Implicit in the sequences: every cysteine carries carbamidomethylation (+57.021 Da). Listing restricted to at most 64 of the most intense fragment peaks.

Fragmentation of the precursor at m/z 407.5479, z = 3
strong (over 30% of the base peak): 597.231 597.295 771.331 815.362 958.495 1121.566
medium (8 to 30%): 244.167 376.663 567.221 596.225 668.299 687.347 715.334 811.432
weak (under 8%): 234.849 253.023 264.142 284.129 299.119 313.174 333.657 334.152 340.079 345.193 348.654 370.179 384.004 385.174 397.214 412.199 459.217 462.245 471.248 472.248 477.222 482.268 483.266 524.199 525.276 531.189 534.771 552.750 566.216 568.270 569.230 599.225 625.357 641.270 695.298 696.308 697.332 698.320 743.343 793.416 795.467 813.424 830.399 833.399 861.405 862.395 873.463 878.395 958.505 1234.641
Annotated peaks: 244.167 [y2], 482.268 [y4], 597.295 [y5], 811.432 [y6], 958.495 [y7], 1121.566 [y8], 793.416 [y6-H2O], 397.214 [y6-H2O^2], 471.248 [y7-NH3^2], 412.199 [b6-NH3^2], 568.270 [int. K[hydroxyisobutyryl]DTH]
Interpretation: VYFK[hydroxyisobutyryl]DTHPK (90%)
Mods: hydroxyisobutyrylation on K4 | Elemental formula: C58H85N13O16 | Theoretical neutral mass: 1219.6237 Da | Share of listed intensity explained: 43% | Bonds covered: 6 of 8 | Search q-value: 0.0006 | Protein: NADH-cytochrome b5 reductase 3 (Cyb5r3, Q9DCN2) | Location: 112-120 | Organism: Mus musculus | Order not fixed by the main ion series: T6-H7, P8-K9

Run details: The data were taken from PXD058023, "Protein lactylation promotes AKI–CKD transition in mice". The biological material was derived from Mus musculus. Experimental condition: material: kidney. The proteins underwent trypsin digestion. The mass spectrometer was timsTOF Pro. Where isotope peaks gave a fragment's charge, it was converted to its singly charged m/z.